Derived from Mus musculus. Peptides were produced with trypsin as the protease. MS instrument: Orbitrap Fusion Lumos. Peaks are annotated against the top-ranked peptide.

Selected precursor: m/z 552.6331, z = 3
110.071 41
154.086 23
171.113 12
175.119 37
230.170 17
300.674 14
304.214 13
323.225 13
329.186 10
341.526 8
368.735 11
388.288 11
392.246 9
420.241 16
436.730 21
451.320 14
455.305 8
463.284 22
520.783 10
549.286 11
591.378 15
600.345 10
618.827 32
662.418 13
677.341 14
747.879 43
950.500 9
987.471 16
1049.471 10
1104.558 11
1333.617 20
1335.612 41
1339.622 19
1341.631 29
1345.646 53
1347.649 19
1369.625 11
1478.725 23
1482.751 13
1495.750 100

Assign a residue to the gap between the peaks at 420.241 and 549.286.
The difference is 129.045, which corresponds to glutamate (E), residue mass 129.043.

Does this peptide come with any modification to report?
Yes. Modification(s): a TMTpro tag on the N-terminus and a TMTpro tag on K7.

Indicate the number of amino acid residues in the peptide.
8 residues in total.

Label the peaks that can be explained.
y1 175.119
y2²⁺ 304.214
y3²⁺ 368.735
a1 392.246
b1 420.241
b2 549.286
y7²⁺ 618.827
b3 677.341
b6 1049.471

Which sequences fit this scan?
- [+304.2071]-DEQNEEK[+304.2071]R - 0.99

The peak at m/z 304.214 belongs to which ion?
Ion: y2²⁺. m/z: 304.214. Corresponds to the last 2 residues (KR), charge 2+.